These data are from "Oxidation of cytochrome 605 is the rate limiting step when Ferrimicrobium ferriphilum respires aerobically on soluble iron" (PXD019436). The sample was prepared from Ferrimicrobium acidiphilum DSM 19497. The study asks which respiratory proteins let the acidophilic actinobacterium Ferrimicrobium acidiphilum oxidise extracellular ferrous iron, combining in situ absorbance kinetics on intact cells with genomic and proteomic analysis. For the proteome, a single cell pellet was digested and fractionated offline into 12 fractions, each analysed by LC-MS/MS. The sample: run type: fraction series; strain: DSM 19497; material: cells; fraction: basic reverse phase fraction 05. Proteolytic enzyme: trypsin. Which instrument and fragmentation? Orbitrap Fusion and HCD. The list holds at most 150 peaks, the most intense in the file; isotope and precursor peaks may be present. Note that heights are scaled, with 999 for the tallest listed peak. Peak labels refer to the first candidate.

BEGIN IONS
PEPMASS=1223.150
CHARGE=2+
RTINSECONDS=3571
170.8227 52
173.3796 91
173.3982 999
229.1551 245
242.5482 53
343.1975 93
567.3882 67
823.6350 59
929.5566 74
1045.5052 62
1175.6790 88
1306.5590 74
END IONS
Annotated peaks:
y2 +PL: 229.16
y3 +N: 343.20
b5: 567.39
b8 +YQA: 929.56
b10 +FV: 1175.68
Peptide call: VLLQLYQAFVEGDADLVEVNPL (confidence 60%)
Measured neutral mass: 2444.285 Da